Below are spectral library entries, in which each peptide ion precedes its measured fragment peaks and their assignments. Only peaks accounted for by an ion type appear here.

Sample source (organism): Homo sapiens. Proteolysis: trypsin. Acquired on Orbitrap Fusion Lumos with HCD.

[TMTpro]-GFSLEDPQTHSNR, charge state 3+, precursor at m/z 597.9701
{110.0714, 598}(immonium H) {120.0809, 278}(immonium F) {175.1189, 976}(y1) {198.1236, 597}(int PQ-CO) {226.1185, 1995}(int PQ) {227.0661, 480}(int ED-H2O) {230.1134, 286}(int QT) {239.1138, 389}(int TH) {243.1339, 341}(int LE) {245.0771, 342}(int ED)
{257.1300, 919}(y4++) {289.1618, 534}(y2) {298.6485, 288}(y5-H2O++) {307.6539, 678}(y5++) {327.1663, 526}(int PQT) {358.1610, 349}(int LED) {362.2360, 953}(b1) {362.6778, 699}(y6-H2O++) {363.1700, 1101}(y6-NH3++) {371.6832, 420}(y6++)
{376.1939, 2656}(y3) {411.2042, 1808}(y7-H2O++) {411.6975, 410}(y7-NH3++) {420.2095, 6753}(y7++) {477.7229, 670}(y8++) {481.3094, 530}(a2) {496.2257, 439}(y4-NH3) {509.3047, 2749}(b2) {513.2527, 4011}(y4) {568.3421, 648}(a3)
{578.3260, 2583}(b3-H2O) {596.2917, 412}(y5-H2O) {596.3366, 7959}(b3) {614.3003, 7407}(y5) {681.4253, 1078}(a4) {691.4099, 692}(b4-H2O) {709.4203, 4248}(b4) {724.3475, 471}(y6-H2O) {725.3329, 982}(y6-NH3) {742.3585, 3123}(y6)
{810.4670, 468}(a5) {821.4009, 605}(y7-H2O) {822.3859, 1095}(y7-NH3) {838.4628, 2189}(b5) {839.4108, 10000}(y7) {935.4788, 574}(b6-H2O) {953.4890, 8535}(b6) {954.4348, 1288}(y8) {1065.4675, 446}(y9-H2O) {1083.4794, 1227}(y9)
{1196.5621, 283}(y10) {1283.5956, 356}(y11)
Probability correct: 99%

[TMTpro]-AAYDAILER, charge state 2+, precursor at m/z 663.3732
{136.0760, 394}(immonium Y) {158.0926, 433}(y1-NH3) {175.1191, 4870}(y1) {287.1353, 664}(y2-NH3) {304.1618, 449}(y2) {305.2148, 687}(whole tag) {348.2573, 433}(a1) {376.2523, 1296}(b1) {400.2194, 1108}(y3-NH3) {417.2461, 551}(y3)
{421.1724, 370}(int AYDA) {447.2894, 1007}(b2) {530.3303, 381}(y4) {601.3672, 10000}(y5) {610.3526, 730}(b3) {654.3678, 484}(precursor-H2O++) {716.3944, 555}(y6) {725.3796, 4627}(b4) {796.4168, 4412}(b5) {879.4569, 628}(y7)
{881.5054, 362}(a6) {909.5004, 2839}(b6) {950.4937, 1503}(y8) {1022.5840, 960}(b7)
Probability correct: 99%

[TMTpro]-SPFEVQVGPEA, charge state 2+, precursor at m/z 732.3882
{201.0869, 1804}(y2-H2O) {284.1240, 3467}(int GPE) {316.1504, 6163}(y3) {373.1719, 3500}(y4) {392.2468, 4143}(b1) {636.3685, 2075}(b3) {765.4108, 10000}(b4) {864.4794, 5350}(b5) {992.5378, 7035}(b6) {1091.6045, 2458}(b7)
{1148.6267, 1587}(b8)
Probability correct: 99%

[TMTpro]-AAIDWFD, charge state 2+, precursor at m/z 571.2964
{120.0810, 6309}(immonium F) {159.0918, 4717}(immonium W) {229.1181, 123}(int ID) {263.1023, 106}(y2-H2O) {274.1185, 285}(int DW-CO) {281.1132, 1619}(y2) {302.1134, 332}(int DW) {305.2148, 179}(whole tag) {348.2574, 128}(a1) {376.2519, 916}(b1)
{419.2941, 145}(a2) {447.2891, 2133}(b2) {532.3792, 221}(a3) {560.3731, 1509}(b3) {675.3997, 10000}(b4) {833.4839, 1256}(a5) {861.4783, 1288}(b5)
Probability correct: 85%

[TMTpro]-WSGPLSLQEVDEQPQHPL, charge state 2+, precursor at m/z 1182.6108
{110.0714, 10000}(immonium H) {229.1544, 3994}(y2) {305.2144, 1532}(whole tag) {348.2029, 4590}(y3-H2O) {354.1765, 1046}(int QPQ) {363.1774, 7323}(int PQH) {366.2133, 5141}(y3) {371.1930, 984}(int LQE) {373.1351, 1041}(int DEQ) {458.2248, 1164}(int SLQE)
{463.2992, 2622}(a1) {472.2054, 961}(int QEVD) {491.2942, 8881}(b1) {578.3269, 4302}(b2) {591.3247, 7156}(y5) {635.3483, 2850}(b3) {702.3575, 1656}(y6-NH3) {817.4896, 1013}(a5) {845.4847, 5939}(b5) {848.4251, 1433}(y7)
{914.5074, 1635}(b6-H2O) {932.5158, 4449}(b6) {1027.5930, 1027}(b7-H2O) {1028.5957, 1175}(b7-H2O 13C) {1045.6013, 4547}(b7) {1173.6580, 3508}(b8) {1302.7003, 3736}(b9) {1303.7037, 4453}(b9 13C) {1401.7699, 3279}(b10) {1432.7067, 1031}(y12)
{1516.7928, 3454}(b11) {1517.7994, 4176}(b11 13C) {1645.8320, 2538}(b12) {1646.8379, 3704}(b12 13C) {1756.8849, 1224}(b13-NH3) {1773.8955, 3783}(b13) {1981.9768, 1050}(b15-NH3)
Probability correct: 99%

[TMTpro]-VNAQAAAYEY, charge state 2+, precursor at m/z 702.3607
{136.0758, 9708}(immonium Y) {143.0816, 434}(int AA) {182.0811, 1808}(y1) {200.1029, 1215}(int AQ) {207.1127, 2235}(int AY-CO) {214.1186, 373}(int AAA) {235.1077, 1155}(int AY) {271.1400, 315}(int AQA) {293.1132, 10000}(y2-H2O) {305.2146, 355}(whole tag)
{306.1451, 261}(int AAY) {311.1238, 534}(y2) {314.1458, 275}(int NAQ) {364.1502, 403}(int AYE) {376.2883, 612}(a1) {404.2834, 2671}(b1) {474.1871, 320}(y3) {518.3262, 4966}(b2) {561.3686, 515}(a3) {589.3635, 4113}(b3)
{689.4270, 685}(a4) {717.4218, 6811}(b4) {760.4640, 562}(a5) {771.4327, 514}(b5-NH3) {788.4588, 5775}(b5) {831.5012, 590}(a6) {842.4691, 662}(b6-NH3) {859.4957, 7761}(b6) {902.5374, 623}(a7) {913.5070, 489}(b7-NH3)
{930.5327, 9268}(b7) {1065.5985, 362}(a8) {1093.5955, 679}(b8)
Probability correct: 99%